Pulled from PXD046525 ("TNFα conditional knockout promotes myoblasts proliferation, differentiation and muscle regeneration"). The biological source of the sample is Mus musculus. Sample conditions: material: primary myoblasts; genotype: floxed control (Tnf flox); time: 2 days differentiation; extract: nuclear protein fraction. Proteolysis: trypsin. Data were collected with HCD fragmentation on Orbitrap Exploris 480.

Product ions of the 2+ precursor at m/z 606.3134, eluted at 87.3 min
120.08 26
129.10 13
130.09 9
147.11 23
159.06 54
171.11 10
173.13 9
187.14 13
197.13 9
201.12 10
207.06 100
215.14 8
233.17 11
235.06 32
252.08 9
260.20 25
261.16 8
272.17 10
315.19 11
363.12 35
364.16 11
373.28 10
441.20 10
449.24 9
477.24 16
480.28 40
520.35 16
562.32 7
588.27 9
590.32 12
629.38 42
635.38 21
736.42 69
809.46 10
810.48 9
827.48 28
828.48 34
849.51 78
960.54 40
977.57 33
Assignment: CMQLTDFILK
Assignment confidence: 99%
Alternatives: none close
Chemical formula: C54H90N12O15S2 | Share of listed intensity explained: 68% | Bonds covered: 8 of 9 | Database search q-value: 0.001 | Measured neutral mass: 1210.612 Da | Stretches of unproven order: C1-M2
Labelled peaks: {"120.08": "imm(F)", "129.10": "y1-H2O+", "130.09": "y1-NH3+", "147.11": "y1+", "187.14": "internal LT-CO", "197.13": "internal LT-H2O", "207.06": "a2+", "215.14": "internal LT", "233.17": "internal FI-CO", "235.06": "b2+", "260.20": "y2+", "261.16": "internal FI", "363.12": "b3+", "373.28": "y3+", "477.24": "internal LTDF", "480.28": "y8-H2O++", "520.35": "y4+", "635.38": "y5+", "736.42": "y6+", "849.51": "y7+", "960.54": "y8-NH3+", "977.57": "y8+"}